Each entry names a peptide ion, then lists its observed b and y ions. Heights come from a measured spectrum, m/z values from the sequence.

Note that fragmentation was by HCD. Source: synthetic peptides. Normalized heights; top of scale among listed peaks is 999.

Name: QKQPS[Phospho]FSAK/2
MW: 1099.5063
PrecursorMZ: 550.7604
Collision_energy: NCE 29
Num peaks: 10
147.113 420 y1
218.150 230 y2
257.161 380 b2
305.182 270 y3
385.219 999 b3
452.250 280 y4
486.731 190 y8 2+
716.302 829 y6
844.360 130 y7
972.455 60 y8

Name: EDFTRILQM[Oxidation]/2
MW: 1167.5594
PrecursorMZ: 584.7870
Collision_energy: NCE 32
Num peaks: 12
166.053 999 y1
245.077 210 b2
294.112 290 y2
407.196 50 y3
649.294 280 b5
676.381 140 y5
762.378 220 b6
777.429 260 y6
875.462 529 b7
924.497 270 y7
1003.521 370 b8
1039.524 50 y8

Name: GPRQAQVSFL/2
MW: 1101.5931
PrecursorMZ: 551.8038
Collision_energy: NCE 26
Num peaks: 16
132.102 90 y1
279.170 699 y2
311.183 20 b3
319.672 70 b6 2+
366.202 170 y3
369.206 130 b7 2+
412.722 330 b8 2+
439.241 20 b4
465.271 60 y4
486.257 270 b9 2+
510.278 80 b5
593.329 20 y5
638.337 360 b6
737.405 759 b7
824.437 999 b8
971.506 230 b9

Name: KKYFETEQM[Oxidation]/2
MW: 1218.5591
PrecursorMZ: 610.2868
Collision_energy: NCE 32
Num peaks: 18
166.053 999 y1
257.197 220 b2
294.112 310 y2
399.213 20 b6 2+
420.261 190 b3
423.154 20 y3
463.735 50 b7 2+
524.202 80 y4
527.764 70 b8 2+
567.329 170 b4
653.245 30 y5
696.372 270 b5
797.419 150 b6
800.313 20 y6
926.462 330 b7
963.376 10 y7
1054.520 260 b8
1091.471 20 y8

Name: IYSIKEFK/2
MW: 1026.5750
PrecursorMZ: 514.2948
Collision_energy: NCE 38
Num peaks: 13
147.113 370 y1
277.155 360 b2
294.181 609 y2
364.187 140 b3
376.221 130 y6 2+
423.224 440 y3
441.242 40 b7 2+
457.753 220 y7 2+
551.319 509 y4
664.403 220 y5
734.408 80 b6
751.435 999 y6
914.498 450 y7